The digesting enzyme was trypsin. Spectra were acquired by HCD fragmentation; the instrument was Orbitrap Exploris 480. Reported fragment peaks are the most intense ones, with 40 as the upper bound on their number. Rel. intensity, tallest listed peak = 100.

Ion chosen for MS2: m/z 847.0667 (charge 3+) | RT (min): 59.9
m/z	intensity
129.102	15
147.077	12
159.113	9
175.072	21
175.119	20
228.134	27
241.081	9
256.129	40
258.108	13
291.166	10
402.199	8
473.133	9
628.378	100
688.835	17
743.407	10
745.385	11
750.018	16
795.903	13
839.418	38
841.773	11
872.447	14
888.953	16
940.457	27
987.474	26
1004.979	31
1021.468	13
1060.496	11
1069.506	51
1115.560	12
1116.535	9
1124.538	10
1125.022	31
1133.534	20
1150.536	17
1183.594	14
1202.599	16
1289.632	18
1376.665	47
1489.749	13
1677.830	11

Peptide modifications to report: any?
None.

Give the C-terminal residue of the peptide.
R, that is, arginine.

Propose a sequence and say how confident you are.
SSVQEECVSTISSSKDEDPLAATR (99%)

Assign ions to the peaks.
147.077: a(2)
175.072: b(2)
175.119: y(1)
228.134: int(VQ)
256.129: b(3)-18
258.108: int(QE)
402.199: b(4)
628.378: y(6)
688.835: y(13)^2+
743.407: y(7)
745.385: y(14)^2+
795.903: y(15)^2+
839.418: y(16)^2+
872.447: y(8)
888.953: y(17)^2+
940.457: y(18)^2+
987.474: y(9)
1004.979: y(19)^2+
1060.496: y(20)-18^2+
1069.506: y(20)^2+
1115.560: y(10)
1125.022: y(21)-17^2+
1133.534: y(21)^2+
1202.599: y(11)
1289.632: y(12)
1376.665: y(13)
1489.749: y(14)
1677.830: y(16)